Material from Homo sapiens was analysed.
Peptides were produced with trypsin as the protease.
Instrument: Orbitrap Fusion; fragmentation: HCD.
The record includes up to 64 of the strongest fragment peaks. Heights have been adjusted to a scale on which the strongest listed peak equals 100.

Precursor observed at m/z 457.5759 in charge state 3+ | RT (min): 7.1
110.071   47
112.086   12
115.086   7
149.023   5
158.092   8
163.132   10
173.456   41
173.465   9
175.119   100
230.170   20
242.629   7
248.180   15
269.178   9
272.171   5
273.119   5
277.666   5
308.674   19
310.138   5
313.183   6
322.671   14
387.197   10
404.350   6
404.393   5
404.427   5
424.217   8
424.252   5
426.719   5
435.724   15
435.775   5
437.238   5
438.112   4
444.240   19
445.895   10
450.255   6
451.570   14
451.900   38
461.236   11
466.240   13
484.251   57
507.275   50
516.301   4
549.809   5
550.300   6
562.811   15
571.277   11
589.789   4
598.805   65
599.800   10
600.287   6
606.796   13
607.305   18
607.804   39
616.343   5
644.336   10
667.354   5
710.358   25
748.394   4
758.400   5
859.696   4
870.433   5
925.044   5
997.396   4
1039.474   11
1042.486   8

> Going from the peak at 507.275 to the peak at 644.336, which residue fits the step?
The interval measures 137.061 and matches histidine (H), residue mass 137.059.

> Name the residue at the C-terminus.
Arginine, symbol R.

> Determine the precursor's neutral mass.
Applying (m/z − 1.00728) × 3 yields 1369.706 Da.

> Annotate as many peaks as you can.
175.119 is y1 +R, 387.197 is y3 +PD, 484.251 is y4 +P, 242.629 is y4 2+, 461.236 is y8 2+, 450.255 is b2 +(+229.16)-GY, 507.275 is b3 +G, 644.336 is b4 +H, 322.671 is b4 2+, 444.240 is b6 2+ +SR, 598.805 is b9 2+ +PPD, 158.092 is y1-NH3, 273.119 is y2-NH3, 466.240 is y4-H2O, 710.358 is y6-NH3, 424.217 is y7-NH3 2+, 870.433 is b6-NH3, 435.724 is b6-NH3 2+, 616.343 is a4, 451.570 is p-H2O 3+, 451.900 is p-NH3 3+, 310.138 is internal PPD, 110.071 is Imm-H, 112.086 is Imm-R-NH3, 230.170 is tag ion

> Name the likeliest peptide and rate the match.
(+229.16)-GYGHSRPPDR
Chance of being right: 0.99

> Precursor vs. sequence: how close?
theoretical_mz=457.5757; error=+0.4 ppm.

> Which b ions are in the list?
b2, b3, b4, b6 and b9.

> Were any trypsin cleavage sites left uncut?
The peptide contains none.